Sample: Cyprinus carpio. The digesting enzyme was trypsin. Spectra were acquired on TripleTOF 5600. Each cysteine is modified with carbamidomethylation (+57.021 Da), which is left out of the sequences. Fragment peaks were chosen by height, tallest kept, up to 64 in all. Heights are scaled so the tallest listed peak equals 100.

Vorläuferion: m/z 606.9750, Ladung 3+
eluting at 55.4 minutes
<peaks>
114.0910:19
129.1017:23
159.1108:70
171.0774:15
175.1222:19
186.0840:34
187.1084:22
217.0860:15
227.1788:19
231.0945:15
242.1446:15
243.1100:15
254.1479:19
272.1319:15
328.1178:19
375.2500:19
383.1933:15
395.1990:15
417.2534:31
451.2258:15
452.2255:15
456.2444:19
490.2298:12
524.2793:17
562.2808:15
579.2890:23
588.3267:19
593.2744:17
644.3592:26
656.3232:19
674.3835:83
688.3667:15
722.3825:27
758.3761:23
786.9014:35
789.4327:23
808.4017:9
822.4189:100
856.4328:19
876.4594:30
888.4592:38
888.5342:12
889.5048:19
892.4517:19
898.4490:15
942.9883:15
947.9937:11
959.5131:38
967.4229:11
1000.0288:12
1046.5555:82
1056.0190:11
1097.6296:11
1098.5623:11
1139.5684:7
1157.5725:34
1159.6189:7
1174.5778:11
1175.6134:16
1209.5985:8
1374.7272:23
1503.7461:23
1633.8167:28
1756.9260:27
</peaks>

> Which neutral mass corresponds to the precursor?
That works out to 1817.903 Da: (m/z − 1.00728) × 3.

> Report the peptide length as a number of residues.
A total of 16 residues.

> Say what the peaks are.
* 175.1222 = y1+ +R
* 417.2534 = y3+ +LE
* 674.3835 = y5+ +KE
* 959.5131 = y8+ +AVD
* 1046.5555 = y9+ +S
* 644.3592 = y11++ +LQ
* 1374.7272 = y12+ +S
* 1503.7461 = y13+ +E
* 187.1084 = b2+ +SV
* 758.3761 = b14++
* 1157.5725 = y10-NH3+
* 579.2890 = y10-NH3++
* 808.4017 = y14-NH3++
* 159.1108 = a2+

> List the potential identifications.
SVEESLQSAVDKELER, probability 0.99

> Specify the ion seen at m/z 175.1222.
The peak at m/z 175.1222 is assigned to y1+, which represents the last residue (R), charge 1+.

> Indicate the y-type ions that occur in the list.
y1, y3, y5, y8, y9, y11, y12 and y13.

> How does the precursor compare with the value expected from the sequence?
By calculation the m/z is 606.9742, which means an error of +1.4 ppm.

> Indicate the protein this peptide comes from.
Kinectin 1 (LOC109107645, A0A8C1FXG5), residues 807 to 822 (not unique: other genes encoding it, 5).